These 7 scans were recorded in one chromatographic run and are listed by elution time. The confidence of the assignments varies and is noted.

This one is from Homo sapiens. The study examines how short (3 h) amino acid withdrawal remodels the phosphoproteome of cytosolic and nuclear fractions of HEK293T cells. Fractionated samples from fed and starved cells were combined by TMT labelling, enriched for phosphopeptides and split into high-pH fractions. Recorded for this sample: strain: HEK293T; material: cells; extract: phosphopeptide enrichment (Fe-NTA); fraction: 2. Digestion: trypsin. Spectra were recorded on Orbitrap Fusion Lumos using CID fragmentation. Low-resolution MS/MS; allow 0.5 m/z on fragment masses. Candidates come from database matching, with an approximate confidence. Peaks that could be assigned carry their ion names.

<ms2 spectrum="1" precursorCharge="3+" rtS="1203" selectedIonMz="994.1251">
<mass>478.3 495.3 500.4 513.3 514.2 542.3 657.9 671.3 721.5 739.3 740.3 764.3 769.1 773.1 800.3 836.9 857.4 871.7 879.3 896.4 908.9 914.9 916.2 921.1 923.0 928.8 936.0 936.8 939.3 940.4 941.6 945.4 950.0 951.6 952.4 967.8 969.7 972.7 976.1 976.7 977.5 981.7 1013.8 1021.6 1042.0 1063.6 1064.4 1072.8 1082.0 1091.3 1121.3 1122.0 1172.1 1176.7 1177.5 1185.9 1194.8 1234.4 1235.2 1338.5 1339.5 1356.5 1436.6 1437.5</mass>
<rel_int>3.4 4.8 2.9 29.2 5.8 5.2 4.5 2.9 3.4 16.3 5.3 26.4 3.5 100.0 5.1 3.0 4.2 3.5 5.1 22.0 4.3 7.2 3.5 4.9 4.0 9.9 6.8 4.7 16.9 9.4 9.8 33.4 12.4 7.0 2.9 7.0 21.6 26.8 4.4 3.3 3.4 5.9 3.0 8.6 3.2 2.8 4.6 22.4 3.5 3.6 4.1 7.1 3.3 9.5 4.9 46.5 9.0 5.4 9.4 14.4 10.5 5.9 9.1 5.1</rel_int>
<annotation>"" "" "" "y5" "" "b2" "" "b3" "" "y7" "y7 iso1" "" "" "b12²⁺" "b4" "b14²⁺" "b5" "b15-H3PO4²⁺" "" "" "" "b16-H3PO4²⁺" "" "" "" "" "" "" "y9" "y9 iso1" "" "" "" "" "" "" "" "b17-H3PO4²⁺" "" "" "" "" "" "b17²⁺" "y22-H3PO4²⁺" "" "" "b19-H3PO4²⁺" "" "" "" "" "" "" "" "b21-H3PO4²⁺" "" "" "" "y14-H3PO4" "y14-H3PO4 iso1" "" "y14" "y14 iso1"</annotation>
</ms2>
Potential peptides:
* (+229.16)-RREEGPPPPSPDGAS(+79.97)SDAEPEPPSGR - 50%
* (+229.16)-RREEGPPPPSPDGASS(+79.97)DAEPEPPSGR - 40%
* (+229.16)-RREEGPPPPS(+79.97)PDGASSDAEPEPPSGR - 5%
The peaks do not settle the modification site.

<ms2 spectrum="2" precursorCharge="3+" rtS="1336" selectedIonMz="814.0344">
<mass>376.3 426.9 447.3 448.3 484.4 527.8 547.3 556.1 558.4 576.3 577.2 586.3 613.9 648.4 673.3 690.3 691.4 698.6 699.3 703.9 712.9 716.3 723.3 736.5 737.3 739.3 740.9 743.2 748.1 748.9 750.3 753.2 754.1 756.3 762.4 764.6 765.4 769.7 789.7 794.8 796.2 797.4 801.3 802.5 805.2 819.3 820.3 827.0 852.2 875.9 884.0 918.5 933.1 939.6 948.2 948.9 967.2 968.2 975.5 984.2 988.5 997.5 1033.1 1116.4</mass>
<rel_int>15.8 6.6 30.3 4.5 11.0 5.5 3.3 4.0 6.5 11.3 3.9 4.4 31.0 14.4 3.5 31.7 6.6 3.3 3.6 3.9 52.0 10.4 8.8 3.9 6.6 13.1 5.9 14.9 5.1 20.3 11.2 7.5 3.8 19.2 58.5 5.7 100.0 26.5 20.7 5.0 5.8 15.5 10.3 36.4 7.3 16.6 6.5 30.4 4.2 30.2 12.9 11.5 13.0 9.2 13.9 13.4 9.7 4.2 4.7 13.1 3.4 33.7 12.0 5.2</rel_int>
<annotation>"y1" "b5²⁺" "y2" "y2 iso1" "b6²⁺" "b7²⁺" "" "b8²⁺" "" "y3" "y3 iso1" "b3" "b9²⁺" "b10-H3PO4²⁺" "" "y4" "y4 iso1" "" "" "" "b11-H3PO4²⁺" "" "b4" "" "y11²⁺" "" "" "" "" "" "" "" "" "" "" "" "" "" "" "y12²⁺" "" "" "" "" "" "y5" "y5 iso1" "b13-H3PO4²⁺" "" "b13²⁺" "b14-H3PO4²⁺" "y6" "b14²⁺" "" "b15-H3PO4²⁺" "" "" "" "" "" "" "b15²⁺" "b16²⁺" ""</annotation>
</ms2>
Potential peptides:
* (+229.16)-VQEHEDSGDS(+79.97)EVENEAK(+229.16) - 95%
Formula: C91[13C]8H157N24[15N]2O43P
Theoretical neutral mass: 2439.0845 Da
Order not fixed by the main ion series: V1-E3, S10-E11

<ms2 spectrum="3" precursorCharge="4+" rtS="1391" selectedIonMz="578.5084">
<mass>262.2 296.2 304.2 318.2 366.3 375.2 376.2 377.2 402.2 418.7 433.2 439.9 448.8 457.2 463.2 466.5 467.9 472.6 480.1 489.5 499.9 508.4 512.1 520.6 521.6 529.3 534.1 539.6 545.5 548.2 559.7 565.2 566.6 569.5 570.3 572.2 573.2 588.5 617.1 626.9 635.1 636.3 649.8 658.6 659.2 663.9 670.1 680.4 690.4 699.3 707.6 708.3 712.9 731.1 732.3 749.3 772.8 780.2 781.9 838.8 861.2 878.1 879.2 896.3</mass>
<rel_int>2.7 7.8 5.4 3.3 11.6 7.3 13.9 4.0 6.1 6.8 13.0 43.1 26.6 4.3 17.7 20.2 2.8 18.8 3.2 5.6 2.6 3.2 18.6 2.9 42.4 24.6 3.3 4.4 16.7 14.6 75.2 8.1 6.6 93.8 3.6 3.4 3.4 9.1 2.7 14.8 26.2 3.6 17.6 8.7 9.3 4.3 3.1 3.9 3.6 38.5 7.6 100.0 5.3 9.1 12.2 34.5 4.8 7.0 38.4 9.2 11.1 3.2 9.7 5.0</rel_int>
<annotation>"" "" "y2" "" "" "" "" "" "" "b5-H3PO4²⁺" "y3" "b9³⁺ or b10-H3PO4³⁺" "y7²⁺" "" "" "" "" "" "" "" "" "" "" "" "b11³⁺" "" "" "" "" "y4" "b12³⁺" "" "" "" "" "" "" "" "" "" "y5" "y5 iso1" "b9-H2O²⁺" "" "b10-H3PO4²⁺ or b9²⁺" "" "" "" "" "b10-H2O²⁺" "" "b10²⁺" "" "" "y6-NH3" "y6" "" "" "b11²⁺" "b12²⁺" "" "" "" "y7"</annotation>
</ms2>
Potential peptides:
* (+229.16)-ERDHS(+79.97)PTPSVFNSDEER - 90%
* (+229.16)-ERDHSPT(+79.97)PSVFNSDEER - 10%
The peaks do not settle the modification site.
Formula: C90[13C]4H145N27[15N]O38P
Theoretical neutral mass: 2310.0117 Da
Order not fixed by the main ion series: E1-V10, E16-R17

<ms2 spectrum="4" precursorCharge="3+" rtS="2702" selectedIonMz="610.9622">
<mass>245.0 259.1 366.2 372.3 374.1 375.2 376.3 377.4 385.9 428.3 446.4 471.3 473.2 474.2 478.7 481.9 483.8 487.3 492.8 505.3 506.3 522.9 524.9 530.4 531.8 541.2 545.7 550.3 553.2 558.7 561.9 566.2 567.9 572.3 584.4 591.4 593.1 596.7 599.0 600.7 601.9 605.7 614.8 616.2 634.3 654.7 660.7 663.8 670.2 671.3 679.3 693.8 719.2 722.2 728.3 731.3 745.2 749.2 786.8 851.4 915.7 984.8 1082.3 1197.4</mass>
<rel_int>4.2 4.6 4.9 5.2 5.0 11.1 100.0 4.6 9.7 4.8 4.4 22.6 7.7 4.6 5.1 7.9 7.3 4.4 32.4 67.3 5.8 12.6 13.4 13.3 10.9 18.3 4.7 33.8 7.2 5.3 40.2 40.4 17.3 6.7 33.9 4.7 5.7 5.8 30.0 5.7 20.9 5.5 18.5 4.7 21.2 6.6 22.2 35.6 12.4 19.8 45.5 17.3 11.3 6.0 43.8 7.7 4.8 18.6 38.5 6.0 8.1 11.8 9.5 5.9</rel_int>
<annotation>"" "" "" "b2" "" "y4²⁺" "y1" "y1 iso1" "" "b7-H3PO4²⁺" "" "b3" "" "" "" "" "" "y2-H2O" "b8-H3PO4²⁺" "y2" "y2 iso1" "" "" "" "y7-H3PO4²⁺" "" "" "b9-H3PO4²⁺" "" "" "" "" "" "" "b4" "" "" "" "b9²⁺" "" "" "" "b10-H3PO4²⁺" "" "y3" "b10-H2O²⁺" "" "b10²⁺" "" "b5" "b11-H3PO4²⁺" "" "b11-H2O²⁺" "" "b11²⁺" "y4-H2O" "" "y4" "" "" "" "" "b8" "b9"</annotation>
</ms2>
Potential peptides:
* (+229.16)-AAVLSDS(+79.97)EDEEK(+229.16) - 95%
Formula: C68[13C]8H126N15[15N]2O32P
Theoretical neutral mass: 1829.8702 Da
Order not fixed by the main ion series: A1-A2, D6-E8

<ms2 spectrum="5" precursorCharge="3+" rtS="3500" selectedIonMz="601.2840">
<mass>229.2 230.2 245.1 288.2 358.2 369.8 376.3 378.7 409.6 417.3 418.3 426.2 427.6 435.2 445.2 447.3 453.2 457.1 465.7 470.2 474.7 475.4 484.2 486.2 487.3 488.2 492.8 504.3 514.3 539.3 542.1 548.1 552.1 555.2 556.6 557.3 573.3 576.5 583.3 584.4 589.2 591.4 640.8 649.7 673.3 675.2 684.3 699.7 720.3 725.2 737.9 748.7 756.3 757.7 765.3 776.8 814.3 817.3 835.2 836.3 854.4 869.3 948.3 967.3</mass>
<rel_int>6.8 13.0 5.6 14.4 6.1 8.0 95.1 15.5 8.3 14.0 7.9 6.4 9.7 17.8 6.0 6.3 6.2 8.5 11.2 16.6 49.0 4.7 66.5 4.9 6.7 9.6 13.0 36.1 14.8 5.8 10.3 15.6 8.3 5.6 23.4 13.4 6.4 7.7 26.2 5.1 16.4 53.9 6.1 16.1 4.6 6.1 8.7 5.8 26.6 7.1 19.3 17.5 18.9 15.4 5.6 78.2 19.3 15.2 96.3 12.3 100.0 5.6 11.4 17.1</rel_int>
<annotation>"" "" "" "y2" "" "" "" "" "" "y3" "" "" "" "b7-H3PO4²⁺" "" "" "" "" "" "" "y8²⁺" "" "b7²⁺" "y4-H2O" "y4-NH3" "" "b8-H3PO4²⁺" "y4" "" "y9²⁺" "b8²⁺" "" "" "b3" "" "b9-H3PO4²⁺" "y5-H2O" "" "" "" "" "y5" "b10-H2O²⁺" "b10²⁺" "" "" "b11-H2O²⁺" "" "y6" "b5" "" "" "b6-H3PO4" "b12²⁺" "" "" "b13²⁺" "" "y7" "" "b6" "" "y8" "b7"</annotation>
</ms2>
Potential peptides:
* (+229.16)-AS(+79.97)SLGEIDESSELR - 60%
* (+229.16)-ASS(+79.97)LGEIDESSELR - 40%
The peaks do not settle the modification site.

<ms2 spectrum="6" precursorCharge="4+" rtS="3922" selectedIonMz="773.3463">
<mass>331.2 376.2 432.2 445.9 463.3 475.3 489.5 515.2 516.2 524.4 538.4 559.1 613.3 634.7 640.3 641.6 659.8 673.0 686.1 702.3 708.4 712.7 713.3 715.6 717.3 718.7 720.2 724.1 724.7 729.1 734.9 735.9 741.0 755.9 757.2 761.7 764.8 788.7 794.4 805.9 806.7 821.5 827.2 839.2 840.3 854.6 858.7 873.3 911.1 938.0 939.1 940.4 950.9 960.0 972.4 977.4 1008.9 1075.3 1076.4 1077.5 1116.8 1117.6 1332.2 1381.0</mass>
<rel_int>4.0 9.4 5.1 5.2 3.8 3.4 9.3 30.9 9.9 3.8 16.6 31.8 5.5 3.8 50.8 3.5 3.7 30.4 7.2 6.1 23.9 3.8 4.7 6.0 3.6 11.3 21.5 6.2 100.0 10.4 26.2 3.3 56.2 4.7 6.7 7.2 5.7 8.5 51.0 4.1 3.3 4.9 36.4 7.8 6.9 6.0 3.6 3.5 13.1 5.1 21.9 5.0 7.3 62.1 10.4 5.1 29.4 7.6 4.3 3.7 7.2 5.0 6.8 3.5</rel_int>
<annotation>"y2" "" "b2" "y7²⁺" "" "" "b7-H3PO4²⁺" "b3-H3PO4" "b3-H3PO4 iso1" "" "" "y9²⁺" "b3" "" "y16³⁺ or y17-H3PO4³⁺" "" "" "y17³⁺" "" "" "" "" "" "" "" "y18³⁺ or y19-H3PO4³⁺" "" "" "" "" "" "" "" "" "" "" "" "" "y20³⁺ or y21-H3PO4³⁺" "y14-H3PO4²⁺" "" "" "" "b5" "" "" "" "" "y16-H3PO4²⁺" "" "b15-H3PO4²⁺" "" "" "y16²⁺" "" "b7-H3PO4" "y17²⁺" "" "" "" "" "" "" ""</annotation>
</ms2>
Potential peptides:
* (+229.16)-SDT(+79.97)PEVHPPLPISQS(+79.97)PENESNDRR - 60%
* (+229.16)-SDT(+79.97)PEVHPPLPIS(+79.97)QSPENESNDRR - 30%
The peaks do not settle the modification site.

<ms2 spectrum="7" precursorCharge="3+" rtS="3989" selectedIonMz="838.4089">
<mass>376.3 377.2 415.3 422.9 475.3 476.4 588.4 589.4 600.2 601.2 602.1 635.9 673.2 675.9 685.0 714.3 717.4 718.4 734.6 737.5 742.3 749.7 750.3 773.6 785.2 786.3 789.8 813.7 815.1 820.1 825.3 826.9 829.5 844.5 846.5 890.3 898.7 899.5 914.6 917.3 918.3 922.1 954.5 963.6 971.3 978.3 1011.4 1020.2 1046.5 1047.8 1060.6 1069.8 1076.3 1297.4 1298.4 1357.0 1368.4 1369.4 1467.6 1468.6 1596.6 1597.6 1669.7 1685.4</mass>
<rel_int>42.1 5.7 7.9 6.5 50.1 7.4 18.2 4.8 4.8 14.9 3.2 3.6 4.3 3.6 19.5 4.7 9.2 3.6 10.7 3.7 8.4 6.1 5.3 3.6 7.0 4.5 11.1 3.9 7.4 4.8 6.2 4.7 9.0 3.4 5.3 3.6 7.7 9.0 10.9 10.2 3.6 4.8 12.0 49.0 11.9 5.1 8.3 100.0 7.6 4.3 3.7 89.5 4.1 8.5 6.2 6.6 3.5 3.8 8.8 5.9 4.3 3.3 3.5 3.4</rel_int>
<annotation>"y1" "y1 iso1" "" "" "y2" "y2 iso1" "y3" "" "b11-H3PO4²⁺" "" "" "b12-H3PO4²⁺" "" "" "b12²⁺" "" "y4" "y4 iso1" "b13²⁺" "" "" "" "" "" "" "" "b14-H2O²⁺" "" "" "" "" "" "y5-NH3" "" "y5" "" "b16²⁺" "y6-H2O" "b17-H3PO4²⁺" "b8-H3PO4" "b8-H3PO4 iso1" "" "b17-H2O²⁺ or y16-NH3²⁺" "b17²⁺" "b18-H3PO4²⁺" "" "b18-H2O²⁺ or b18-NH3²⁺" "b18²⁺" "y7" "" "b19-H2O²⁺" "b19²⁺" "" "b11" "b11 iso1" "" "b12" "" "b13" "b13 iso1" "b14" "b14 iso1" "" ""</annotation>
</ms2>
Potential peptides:
* (+229.16)-NGTSGSDS(+79.97)PGQAVEAEEIVK(+229.16) - 70%
* (+229.16)-NGTSGS(+79.97)DSPGQAVEAEEIVK(+229.16) - 20%
The peaks do not settle the modification site.